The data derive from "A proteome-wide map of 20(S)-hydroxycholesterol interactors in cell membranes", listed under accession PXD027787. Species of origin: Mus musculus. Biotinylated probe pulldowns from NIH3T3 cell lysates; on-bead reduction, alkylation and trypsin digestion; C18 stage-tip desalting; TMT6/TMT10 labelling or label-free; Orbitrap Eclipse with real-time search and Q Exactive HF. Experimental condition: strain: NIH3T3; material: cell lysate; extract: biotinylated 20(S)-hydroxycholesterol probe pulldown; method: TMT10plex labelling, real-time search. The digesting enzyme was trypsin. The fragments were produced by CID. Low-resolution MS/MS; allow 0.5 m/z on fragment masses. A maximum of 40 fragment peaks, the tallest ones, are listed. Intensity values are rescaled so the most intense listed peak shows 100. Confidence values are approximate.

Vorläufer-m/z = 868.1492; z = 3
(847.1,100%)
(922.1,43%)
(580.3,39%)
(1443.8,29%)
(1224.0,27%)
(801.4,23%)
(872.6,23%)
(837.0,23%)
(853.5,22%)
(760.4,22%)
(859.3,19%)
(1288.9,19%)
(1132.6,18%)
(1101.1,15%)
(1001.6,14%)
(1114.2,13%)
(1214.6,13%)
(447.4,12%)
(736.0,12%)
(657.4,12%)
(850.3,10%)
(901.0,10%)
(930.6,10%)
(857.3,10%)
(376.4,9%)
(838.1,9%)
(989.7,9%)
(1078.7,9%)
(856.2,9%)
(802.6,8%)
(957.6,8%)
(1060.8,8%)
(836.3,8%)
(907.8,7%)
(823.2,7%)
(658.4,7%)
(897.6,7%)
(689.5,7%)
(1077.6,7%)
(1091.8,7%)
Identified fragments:
- y6, 760.4
- y8, 930.6
- y9, 1001.6
- y10, 1132.6
- y13, 1443.8
- y14++, 901.0
- y15++, 957.6
- y18++, 1101.1
- b5, 689.5
- b7++, 580.3
- b10++, 736.0
- b11++, 801.4
- b12++, 837.0
- b13++, 872.6
- b14++, 922.1
- b17++, 1091.8
- b19++, 1214.6
Assignment: [TMT6plex]-GDTSVLK[TMT6plex]PTLMAAVPEIMDR
Certainty: 0.99
Calculated mass: 2601.4276 Da; Mass error: -0.7 ppm; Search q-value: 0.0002; Protein match: Fatty acid CoA ligase Acsl3 (Acsl3, Q9CZW4); Location: 370-389; Residues the ladder does not order: G1-D2, T3-V5, P8-L10, P15-I17, M18-D19